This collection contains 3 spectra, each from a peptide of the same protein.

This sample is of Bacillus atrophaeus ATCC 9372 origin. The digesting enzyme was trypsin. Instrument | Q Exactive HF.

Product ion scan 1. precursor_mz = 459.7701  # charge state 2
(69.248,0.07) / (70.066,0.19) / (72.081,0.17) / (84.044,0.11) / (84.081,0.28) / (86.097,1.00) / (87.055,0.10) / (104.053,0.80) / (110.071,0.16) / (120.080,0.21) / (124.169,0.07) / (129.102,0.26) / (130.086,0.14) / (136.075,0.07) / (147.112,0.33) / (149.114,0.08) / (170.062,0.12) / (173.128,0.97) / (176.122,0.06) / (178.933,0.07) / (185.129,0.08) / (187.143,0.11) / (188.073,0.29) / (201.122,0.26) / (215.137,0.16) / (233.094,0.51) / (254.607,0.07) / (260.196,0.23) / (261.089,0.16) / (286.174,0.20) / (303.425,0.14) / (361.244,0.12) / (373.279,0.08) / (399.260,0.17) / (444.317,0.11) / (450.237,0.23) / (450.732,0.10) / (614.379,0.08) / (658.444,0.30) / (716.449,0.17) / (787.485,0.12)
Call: METLALLK (secure)
Explained peaks: y(1) 147.112, y(2) 260.196, y(3) 373.279, y(4) 444.317, y(6) 658.444, y(7) 787.485, b(2) 261.089, y(1)-H2O 129.102, y(1)-NH3 130.086, a(2) 233.094, internal-LA 185.129, internal-TL-CO 187.143, internal-TL 215.137, internal-TLA 286.174, internal-TLAL 399.260, Imm-E-H2O 84.044, Imm-K-NH3 84.081, Imm-L/I 86.097, Imm-M 104.053

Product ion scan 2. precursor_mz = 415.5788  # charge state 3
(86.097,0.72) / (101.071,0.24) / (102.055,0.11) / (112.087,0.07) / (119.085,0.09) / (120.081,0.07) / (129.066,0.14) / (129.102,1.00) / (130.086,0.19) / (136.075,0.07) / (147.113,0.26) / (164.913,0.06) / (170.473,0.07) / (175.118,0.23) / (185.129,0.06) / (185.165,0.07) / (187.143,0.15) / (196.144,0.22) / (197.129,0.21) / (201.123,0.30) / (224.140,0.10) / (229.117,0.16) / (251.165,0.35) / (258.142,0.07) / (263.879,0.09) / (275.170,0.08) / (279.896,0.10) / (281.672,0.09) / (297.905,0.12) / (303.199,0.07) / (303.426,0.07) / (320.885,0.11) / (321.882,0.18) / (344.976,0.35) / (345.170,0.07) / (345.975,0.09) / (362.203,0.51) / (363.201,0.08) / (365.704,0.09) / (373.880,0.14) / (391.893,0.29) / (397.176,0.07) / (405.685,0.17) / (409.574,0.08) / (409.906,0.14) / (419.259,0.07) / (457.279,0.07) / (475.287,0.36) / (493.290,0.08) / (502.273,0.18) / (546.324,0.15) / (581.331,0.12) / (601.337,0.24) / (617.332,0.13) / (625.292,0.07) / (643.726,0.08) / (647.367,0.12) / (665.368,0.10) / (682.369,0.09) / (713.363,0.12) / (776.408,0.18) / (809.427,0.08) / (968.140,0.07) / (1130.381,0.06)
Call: QIVKETALSQK (secure)
Explained peaks: y(1) 147.113, y(2) 275.170, y(3) 362.203, y(4) 475.287, y(5) 546.324, y(6) 647.367, y(7) 776.408, y(1)-H2O 129.102, y(1)-NH3 130.086, y(2)-NH3 258.142, y(4)-H2O 457.279, y(9)-H2O²⁺ 493.290, b(2)-H2O 224.140, b(5)-NH3 581.331, b(6)-NH3 682.369, a(1) 101.071, precursor-H2O³⁺ 409.574, precursor-NH3³⁺ 409.906, Imm-L/I 86.097, Imm-E 102.055

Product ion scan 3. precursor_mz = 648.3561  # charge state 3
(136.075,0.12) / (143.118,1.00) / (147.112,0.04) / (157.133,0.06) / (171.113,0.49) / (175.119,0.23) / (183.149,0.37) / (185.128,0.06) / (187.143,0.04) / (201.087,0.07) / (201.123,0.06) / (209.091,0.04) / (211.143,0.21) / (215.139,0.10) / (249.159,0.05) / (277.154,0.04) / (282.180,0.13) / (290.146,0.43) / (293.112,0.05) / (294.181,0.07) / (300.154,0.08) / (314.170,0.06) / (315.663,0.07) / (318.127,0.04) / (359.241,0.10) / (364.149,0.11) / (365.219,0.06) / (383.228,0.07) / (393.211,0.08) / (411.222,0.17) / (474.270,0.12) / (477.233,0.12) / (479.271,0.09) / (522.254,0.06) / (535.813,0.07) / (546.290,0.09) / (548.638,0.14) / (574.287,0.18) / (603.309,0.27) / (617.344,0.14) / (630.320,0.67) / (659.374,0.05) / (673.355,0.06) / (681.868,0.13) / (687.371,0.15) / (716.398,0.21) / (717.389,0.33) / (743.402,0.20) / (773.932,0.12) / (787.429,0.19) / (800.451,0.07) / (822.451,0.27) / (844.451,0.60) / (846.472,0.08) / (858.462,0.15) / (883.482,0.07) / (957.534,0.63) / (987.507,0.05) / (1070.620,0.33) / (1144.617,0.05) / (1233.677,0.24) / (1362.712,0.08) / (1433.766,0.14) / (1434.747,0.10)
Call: GLEPLAEYILTLPKDDR (secure)
Explained peaks: y(1) 175.119, y(2) 290.146, y(5) 630.320, y(5)²⁺ 315.663, y(6) 743.402, y(7) 844.451, y(8) 957.534, y(8)²⁺ 479.271, y(9) 1070.620, y(9)²⁺ 535.813, y(10) 1233.677, y(10)²⁺ 617.344, y(11) 1362.712, y(11)²⁺ 681.868, y(12) 1433.766, y(12)²⁺ 717.389, y(13)²⁺ 773.932, y(14)²⁺ 822.451, y(14)³⁺ 548.638, b(2) 171.113, b(3) 300.154, y(11)-NH3²⁺ 673.355, a(2) 143.118, internal-LA-CO 157.133, internal-PL-CO 183.149, internal-LA 185.128, internal-LT-CO 187.143, internal-AE 201.087, internal-PL 211.143, internal-LT 215.139, internal-YI-CO 249.159, internal-YI 277.154, internal-PLA 282.180, internal-EY 293.112, internal-LAE 314.170, internal-AEY 364.149, internal-EPLA 411.222, internal-LAEY 477.233, internal-PLAEY 574.287, internal-PLAEYI 687.371, Imm-Y 136.075

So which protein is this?
RNA helicase (BATR1942_21115, A0ABM5M4F1).

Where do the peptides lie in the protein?
METLALLK (1-8), QIVKETALSQK (10-20), GLEPLAEYILTLPKDDR (123-139).

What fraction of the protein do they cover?
Coverage: 36 of 719 residues, 5%.